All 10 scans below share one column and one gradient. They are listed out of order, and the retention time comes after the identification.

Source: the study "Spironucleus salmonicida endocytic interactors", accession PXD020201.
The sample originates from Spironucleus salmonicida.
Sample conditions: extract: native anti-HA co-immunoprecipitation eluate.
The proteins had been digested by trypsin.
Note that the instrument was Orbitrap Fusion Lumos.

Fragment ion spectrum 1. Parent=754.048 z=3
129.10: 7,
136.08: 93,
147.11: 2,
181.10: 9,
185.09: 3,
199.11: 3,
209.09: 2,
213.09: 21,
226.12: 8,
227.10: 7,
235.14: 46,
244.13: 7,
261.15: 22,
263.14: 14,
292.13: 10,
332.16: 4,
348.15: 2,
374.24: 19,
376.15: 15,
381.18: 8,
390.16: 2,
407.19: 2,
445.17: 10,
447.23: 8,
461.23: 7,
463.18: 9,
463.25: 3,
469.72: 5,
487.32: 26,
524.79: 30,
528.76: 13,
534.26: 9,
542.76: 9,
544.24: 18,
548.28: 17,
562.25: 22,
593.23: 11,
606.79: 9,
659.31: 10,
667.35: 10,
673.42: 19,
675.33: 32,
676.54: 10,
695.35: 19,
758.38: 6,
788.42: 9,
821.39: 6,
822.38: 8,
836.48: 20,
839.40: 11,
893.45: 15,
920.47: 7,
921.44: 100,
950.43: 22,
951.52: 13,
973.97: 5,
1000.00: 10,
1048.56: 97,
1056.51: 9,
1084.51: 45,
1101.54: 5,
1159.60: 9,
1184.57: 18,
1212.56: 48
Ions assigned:
129.10 y1-H2O
136.08 immonium Y
147.11 y1
185.09 internal-PD-CO
199.11 internal-PE-CO
209.09 internal-PE-H2O
213.09 internal-PD
226.12 internal-QP
227.10 internal-PE
235.14 a2
244.13 y2-NH3
261.15 y2
263.14 b2
292.13 internal-YQ
374.24 y3
376.15 internal-PDY
390.16 internal-PEY
461.23 b7++
463.18 internal-PDYS
463.25 internal-YSVI
487.32 y4
524.79 y9++
542.76 b8++
548.28 b4
562.25 internal-PDYSV
606.79 b9++
667.35 a5
673.42 y6
675.33 internal-PDYSVI
695.35 b5
836.48 y7
893.45 a7
921.44 b7
951.52 y8
1048.56 y9
1056.51 a8
1084.51 b8
1159.60 y10-NH3
1184.57 a9
1212.56 b9
Peptide call: YVERFPEYQPDYSVIINK, probability 99%
tR = 28.0 min

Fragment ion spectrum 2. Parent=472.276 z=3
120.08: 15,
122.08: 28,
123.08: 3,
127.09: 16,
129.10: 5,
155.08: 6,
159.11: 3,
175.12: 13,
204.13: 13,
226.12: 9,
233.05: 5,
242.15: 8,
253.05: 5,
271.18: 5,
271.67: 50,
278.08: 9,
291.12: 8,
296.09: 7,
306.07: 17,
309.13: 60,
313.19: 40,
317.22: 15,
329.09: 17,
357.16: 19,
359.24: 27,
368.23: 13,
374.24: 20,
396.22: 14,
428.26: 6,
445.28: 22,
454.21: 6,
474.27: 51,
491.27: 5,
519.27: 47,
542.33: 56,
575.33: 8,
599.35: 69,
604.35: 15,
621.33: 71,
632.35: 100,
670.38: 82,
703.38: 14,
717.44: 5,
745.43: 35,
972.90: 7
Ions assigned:
127.09 internal-GP-CO
129.10 y1-H2O
155.08 internal-GP
159.11 y3++
204.13 y2
226.12 internal-AGP
242.15 internal-LAG
271.67 y6++
291.12 b3-H2O
309.13 b3
317.22 y3
374.24 y4
396.22 internal-PAGLG
445.28 y5
491.27 a5
519.27 b5
542.33 y6
599.35 y7
604.35 a6
632.35 b6
670.38 y8
717.44 a7
745.43 b7
Peptide call: NGHPILLAGPAGLGK, probability 99%
tR = 26.0 min

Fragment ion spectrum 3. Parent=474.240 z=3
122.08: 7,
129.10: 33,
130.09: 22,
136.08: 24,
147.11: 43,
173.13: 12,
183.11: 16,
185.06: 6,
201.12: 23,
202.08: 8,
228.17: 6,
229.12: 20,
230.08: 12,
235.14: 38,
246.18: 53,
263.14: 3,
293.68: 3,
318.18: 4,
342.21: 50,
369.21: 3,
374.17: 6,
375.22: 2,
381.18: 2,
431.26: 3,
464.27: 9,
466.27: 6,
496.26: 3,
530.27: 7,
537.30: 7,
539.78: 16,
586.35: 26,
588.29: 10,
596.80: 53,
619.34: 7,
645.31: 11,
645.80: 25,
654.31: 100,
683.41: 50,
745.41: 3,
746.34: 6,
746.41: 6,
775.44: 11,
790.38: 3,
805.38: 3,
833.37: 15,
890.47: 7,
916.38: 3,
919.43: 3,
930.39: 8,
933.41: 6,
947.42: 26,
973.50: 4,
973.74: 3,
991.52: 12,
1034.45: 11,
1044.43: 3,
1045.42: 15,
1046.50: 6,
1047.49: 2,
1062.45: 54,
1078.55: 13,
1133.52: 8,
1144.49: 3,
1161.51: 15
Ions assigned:
129.10 y1-H2O
130.09 y1-NH3
147.11 y1
201.12 a2
202.08 internal-NS
228.17 y2-H2O
229.12 b2
230.08 internal-DN
246.18 y2
374.17 internal-PFE
375.22 y3
496.26 y8++
530.27 internal-RPFE
539.78 y9++
588.29 y10-NH3++
596.80 y10++
619.34 y5
645.31 y11-H2O++
645.80 y11-NH3++
654.31 y11++
775.44 y6
890.47 y7
973.50 y8-H2O
991.52 y8
1078.55 y9
Peptide call: IDNSTDRPFEVK, probability 99%
tR = 19.7 min

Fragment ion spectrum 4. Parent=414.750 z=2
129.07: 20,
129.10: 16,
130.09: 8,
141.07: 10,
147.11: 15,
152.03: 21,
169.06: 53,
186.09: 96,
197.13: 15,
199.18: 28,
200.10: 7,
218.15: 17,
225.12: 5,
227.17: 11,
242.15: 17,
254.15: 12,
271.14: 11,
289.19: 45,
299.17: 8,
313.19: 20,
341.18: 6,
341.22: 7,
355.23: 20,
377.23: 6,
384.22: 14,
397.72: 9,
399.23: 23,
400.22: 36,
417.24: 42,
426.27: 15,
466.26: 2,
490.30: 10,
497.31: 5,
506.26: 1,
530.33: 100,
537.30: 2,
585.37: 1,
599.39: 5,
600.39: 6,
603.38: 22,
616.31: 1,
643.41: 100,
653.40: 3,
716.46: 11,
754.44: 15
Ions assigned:
129.10 y1-H2O
130.09 y1-NH3
147.11 y1
169.06 b2-NH3
186.09 b2
199.18 internal-II-CO
200.10 internal-QA
218.15 y2
227.17 internal-II
242.15 internal-QI
271.14 internal-QAA
289.19 y3
299.17 b3
313.19 internal-IQA
355.23 internal-QII
384.22 internal-IQAA
399.23 y4-H2O
400.22 y4-NH3
417.24 y4
426.27 internal-IIQA
530.33 y5
643.41 y6
754.44 y7-NH3
Peptide call: GQIIQAAK, probability 99%
tR = 16.6 min

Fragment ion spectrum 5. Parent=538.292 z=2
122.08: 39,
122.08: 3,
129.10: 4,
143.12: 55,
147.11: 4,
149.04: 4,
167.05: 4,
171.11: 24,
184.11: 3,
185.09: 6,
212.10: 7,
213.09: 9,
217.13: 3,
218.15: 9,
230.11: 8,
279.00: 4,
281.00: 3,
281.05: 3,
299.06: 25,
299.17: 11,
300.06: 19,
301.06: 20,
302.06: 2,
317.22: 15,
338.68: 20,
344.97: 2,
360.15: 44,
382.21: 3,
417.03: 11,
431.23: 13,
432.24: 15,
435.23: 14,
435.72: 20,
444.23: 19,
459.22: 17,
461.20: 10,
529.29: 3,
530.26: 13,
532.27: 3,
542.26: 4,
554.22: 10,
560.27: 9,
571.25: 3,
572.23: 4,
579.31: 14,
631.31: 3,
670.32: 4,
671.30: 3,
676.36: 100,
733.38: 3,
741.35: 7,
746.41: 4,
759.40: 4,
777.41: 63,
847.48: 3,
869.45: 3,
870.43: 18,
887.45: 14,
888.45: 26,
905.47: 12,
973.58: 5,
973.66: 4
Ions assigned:
129.10 y1-H2O
143.12 a2
147.11 y1
171.11 b2
212.10 internal-QT-H2O
218.15 y2
230.11 internal-QT
299.17 b3
317.22 y3
338.68 y6++
360.15 internal-PFD
382.21 b4-H2O
432.24 y4
444.23 y8-H2O++
459.22 internal-PFDV
461.20 internal-TPFD
529.29 prec-H2O++
530.26 internal-PFDVA
579.31 y5
676.36 y6
741.35 b7-H2O
759.40 y7-H2O
777.41 y7
887.45 y8-H2O
888.45 y8-NH3
905.47 y8
Peptide call: GLQTPFDVAK, probability 99%
tR = 26.1 min

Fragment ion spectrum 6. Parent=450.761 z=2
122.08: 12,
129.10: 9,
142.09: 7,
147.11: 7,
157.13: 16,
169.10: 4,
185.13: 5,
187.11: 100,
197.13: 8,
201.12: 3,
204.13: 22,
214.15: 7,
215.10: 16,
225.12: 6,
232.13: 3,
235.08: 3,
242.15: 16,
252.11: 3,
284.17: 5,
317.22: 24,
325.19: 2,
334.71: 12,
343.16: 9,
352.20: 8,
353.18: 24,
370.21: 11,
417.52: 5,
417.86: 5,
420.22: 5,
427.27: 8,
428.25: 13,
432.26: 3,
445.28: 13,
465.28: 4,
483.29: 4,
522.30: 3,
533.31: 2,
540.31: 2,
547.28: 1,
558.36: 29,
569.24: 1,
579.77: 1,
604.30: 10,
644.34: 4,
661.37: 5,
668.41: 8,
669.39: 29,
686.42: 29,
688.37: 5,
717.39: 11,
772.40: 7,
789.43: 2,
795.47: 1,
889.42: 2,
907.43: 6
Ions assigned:
129.10 y1-H2O
147.11 y1
187.11 a2
204.13 y2
215.10 b2
317.22 y3
343.16 b3
427.27 y4-H2O
428.25 y4-NH3
445.28 y4
558.36 y5
669.39 y6-NH3
686.42 y6
Peptide call: DVQIQIGK, probability 99%
Likely also present: IQQIWSK [z=2] - b2 242.15, b3 370.21, y3 420.22, b4 483.29, y4 533.31, y5 661.37, y6 789.43
tR = 21.8 min

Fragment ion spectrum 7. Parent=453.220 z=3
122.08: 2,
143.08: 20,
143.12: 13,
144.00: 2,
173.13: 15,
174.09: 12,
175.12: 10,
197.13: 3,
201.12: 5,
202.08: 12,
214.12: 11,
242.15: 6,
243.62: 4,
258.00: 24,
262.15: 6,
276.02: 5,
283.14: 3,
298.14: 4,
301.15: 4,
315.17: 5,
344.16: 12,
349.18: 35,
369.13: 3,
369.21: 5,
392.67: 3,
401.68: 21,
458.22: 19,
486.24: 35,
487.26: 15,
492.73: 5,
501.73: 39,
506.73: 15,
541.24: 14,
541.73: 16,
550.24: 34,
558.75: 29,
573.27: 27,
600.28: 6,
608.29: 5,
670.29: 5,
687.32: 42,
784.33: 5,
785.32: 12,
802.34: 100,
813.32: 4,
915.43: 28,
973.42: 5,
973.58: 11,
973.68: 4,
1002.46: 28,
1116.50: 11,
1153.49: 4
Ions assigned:
143.08 b2
173.13 internal-SL-CO
174.09 internal-NS-CO
175.12 y1
201.12 internal-SL
202.08 internal-NS
214.12 internal-VN
242.15 b3
243.62 y4++
262.15 y2
283.14 internal-VNS-H2O
301.15 internal-VNS
315.17 internal-NSL
344.16 y6++
349.18 y3
392.67 y7-H2O++
401.68 y7++
458.22 y8++
486.24 y4
492.73 y9-H2O++
501.73 y9++
550.24 y10-NH3++
558.75 y10++
573.27 y5
608.29 y11++
670.29 y6-NH3
687.32 y6
784.33 y7-H2O
785.32 y7-NH3
802.34 y7
915.43 y8
1002.46 y9
1116.50 y10
Peptide call: AAVNSLDNSHSSR, probability 99%
tR = 14.2 min

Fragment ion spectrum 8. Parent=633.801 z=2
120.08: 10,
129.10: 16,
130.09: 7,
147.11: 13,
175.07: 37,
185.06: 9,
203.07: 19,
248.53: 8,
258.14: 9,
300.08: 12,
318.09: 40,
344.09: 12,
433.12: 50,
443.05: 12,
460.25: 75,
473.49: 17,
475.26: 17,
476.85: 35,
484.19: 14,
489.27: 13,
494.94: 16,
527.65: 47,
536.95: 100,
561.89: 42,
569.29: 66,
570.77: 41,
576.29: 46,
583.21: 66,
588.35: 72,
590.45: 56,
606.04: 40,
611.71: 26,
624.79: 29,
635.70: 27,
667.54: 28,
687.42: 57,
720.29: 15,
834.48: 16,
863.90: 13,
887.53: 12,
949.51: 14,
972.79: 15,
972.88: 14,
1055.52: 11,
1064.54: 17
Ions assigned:
120.08 immonium F
129.10 y1-H2O
130.09 y1-NH3
147.11 y1
175.07 a2
185.06 b2-H2O
203.07 b2
258.14 y2-NH3
300.08 b3-H2O
318.09 b3
433.12 b4
460.25 y4
475.26 y8++
576.29 y10++
588.35 y5
624.79 prec-H2O++
687.42 y6
834.48 y7
949.51 y8
1064.54 y9
Peptide call: DSDDFVKGQQK, probability 99%
tR = 15.2 min

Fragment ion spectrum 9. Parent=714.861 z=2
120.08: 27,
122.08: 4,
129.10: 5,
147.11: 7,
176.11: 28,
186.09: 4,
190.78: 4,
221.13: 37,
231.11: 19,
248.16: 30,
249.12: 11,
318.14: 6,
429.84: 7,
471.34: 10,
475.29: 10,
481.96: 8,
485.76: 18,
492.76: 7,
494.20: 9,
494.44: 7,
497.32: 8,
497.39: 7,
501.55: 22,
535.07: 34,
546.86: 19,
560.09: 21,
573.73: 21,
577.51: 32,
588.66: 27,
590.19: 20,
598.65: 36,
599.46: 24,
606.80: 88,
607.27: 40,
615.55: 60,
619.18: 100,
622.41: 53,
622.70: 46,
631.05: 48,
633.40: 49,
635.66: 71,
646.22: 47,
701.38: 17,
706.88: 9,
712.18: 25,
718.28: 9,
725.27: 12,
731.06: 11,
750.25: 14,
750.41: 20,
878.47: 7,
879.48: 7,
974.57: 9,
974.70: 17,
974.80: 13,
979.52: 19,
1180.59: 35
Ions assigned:
120.08 immonium F
129.10 y1-H2O
147.11 y1
221.13 a2
231.11 b2-H2O
248.16 y2
249.12 b2
318.14 b3-H2O
475.29 y4
750.41 y6
878.47 y7
879.48 y7 isotope
979.52 y8
1180.59 y10
Peptide call: FTSNTQQFNITK, probability 99%
tR = 22.0 min

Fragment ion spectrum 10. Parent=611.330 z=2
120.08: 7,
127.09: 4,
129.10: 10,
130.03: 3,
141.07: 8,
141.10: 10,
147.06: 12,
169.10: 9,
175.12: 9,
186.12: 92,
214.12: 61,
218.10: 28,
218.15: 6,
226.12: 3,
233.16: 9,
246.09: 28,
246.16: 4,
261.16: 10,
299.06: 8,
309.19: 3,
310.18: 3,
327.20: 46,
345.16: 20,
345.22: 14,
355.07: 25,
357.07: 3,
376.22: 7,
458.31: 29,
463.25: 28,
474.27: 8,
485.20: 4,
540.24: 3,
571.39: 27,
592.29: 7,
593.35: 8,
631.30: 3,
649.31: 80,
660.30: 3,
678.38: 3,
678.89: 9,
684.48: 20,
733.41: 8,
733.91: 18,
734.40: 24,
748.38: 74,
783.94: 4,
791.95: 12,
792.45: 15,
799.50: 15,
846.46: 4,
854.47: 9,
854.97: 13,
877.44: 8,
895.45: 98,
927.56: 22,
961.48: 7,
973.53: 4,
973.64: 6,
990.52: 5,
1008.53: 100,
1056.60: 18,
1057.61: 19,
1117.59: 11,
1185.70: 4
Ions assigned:
120.08 immonium F
129.10 y1-H2O
186.12 a2
214.12 b2
218.15 y2
233.16 internal-LF-CO
261.16 internal-LF
309.19 b3-H2O
310.18 b3-NH3
327.20 b3
376.22 y4
463.25 y5
474.27 b4
592.29 y6
631.30 y7-H2O
649.31 y7
748.38 y8
877.44 y9-H2O
895.45 y9
990.52 y10-H2O
1008.53 y10
Peptide call: NVLFVGESGTAK, probability 99%
tR = 24.7 min